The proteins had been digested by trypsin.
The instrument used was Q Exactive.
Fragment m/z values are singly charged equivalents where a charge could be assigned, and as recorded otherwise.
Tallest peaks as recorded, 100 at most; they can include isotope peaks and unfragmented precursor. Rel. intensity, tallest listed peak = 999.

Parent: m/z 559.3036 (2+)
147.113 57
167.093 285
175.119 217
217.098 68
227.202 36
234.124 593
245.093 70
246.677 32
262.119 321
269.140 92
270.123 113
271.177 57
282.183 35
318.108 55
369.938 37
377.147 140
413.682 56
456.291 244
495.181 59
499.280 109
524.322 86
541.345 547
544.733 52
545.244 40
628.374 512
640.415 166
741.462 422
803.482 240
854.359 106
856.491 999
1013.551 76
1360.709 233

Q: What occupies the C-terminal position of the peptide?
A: Arginine, symbol R.

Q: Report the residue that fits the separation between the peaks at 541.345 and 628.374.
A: Observed 87.029, residue mass 87.032, matched to serine (S).

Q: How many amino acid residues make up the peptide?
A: The peptide is 10 residues long.

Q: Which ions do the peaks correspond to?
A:
y1 175.119
a2 234.124
b2-NH3 245.093
b2 262.119
y5 2+ 271.177
b3 377.147
y5-NH3 524.322
y5 541.345
y6 628.374
y7 741.462
y8 856.491

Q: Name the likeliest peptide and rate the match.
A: NFDLSPGVLR, probability 99%

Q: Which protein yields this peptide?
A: Large ribosomal subunit protein eL6 (rpl-6, P47991), residues 13 to 22.

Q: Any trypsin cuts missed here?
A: None present.

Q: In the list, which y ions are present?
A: y1, y5, y6, y7 and y8.

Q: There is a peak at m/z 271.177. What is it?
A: The peak at m/z 271.177 comes from y5 2+, that is, the last 5 residues (PGVLR), charge 2+.